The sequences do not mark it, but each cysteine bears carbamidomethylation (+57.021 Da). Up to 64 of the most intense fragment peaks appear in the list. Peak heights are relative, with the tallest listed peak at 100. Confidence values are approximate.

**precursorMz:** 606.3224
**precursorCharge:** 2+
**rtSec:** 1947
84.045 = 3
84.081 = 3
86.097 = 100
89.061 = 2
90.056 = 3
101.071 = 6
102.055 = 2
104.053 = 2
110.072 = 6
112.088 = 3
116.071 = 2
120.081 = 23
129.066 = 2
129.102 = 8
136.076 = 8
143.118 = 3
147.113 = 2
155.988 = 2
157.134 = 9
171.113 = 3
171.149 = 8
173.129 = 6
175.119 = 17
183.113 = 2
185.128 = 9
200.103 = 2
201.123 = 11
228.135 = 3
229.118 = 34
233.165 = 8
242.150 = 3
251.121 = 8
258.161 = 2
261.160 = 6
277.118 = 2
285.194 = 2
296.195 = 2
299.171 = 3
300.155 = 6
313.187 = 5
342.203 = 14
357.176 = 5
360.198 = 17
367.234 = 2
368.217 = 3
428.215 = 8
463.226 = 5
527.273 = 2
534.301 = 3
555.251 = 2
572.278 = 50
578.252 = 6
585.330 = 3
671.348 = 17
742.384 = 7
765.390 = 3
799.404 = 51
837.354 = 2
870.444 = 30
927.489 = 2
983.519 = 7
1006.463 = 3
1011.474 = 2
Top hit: LDLAGAVPDANR
Est. probability: 0.99
Modified residues: none | Formula: C51H86N16O18 | Monoisotopic mass: 1210.6306 Da | Error: -0.3 ppm | Cleavages seen: 8 of 11 | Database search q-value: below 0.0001 | From protein: Methyl-accepting chemotaxis protein (MXAN_0174, Q1DFW6) | Protein's organism: Myxococcus xanthus | Observed mass: 1210.630 Da | Order taken from the database: L1-D2, P8-D9, A10-N11
Peak annotations: 86.097 is immonium L/I, 101.071 is AG-CO internal, 112.088 is immonium R-NH3, 129.066 is AG internal, 143.118 is AV-CO internal, 157.134 is LA-CO internal, 171.113 is AV internal, 175.119 is y1, 185.128 is LA internal, 200.103 is AGA internal, 201.123 is a2, 228.135 is GAV internal, 229.118 is b2, 242.150 is LAG internal, 299.171 is AGAV internal, 300.155 is DLA internal, 313.187 is LAGA internal, 342.203 is b3, 357.176 is DLAG internal, 360.198 is y3, 555.251 is y5-NH3, 572.278 is y5, 671.348 is y6, 742.384 is y7, 799.404 is y8, 870.444 is y9, 983.519 is y10

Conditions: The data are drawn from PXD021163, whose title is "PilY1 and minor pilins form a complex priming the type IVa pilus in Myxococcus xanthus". The biological source of the sample is Myxococcus xanthus DK 1622. The sample: strain: DK1622 derivative. Peptides were produced with trypsin as the protease. Data acquired on Q Exactive.